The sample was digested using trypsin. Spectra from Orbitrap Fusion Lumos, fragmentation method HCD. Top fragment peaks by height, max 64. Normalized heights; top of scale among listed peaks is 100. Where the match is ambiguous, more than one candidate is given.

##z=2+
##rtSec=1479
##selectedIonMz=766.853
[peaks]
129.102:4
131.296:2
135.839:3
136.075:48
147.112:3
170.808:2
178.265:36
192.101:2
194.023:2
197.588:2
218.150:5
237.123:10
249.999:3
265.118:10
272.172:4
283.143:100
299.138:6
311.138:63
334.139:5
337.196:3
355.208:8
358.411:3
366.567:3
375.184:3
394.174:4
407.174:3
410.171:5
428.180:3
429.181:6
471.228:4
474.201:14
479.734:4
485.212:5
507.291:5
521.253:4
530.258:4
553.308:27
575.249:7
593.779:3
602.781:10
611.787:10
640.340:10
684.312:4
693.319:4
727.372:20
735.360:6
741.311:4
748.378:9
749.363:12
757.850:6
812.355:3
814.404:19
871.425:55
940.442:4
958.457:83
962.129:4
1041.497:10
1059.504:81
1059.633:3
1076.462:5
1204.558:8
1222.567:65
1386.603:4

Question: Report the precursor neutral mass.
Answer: That works out to 1531.691 Da: (m/z − 1.00728) × 2.

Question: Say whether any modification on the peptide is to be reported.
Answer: None.

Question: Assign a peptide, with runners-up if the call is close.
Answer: FYYTSGSSSPTHAK
Conf.: 99%

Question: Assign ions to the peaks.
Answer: [(129.102, "y1-H2O"), (136.075, "Imm-Y"), (147.112, "y1"), (218.150, "y2"), (237.123, "internal YT-CO"), (265.118, "internal YT"), (283.143, "a2"), (311.138, "b2"), (337.196, "y3-H2O"), (355.208, "y3"), (410.171, "internal YYT-H2O"), (428.180, "internal YYT"), (474.201, "b3"), (479.734, "y10++"), (521.253, "y11-H2O++"), (530.258, "y11++"), (553.308, "y5"), (575.249, "b4"), (602.781, "y12-H2O++"), (611.787, "y12++"), (640.340, "y6"), (684.312, "y13-H2O++"), (693.319, "y13++"), (727.372, "y7"), (757.850, "precursor-H2O++"), (814.404, "y8"), (871.425, "y9"), (940.442, "y10-H2O"), (958.457, "y10"), (1041.497, "y11-H2O"), (1059.504, "y11"), (1204.558, "y12-H2O"), (1222.567, "y12"), (1386.603, "b13")]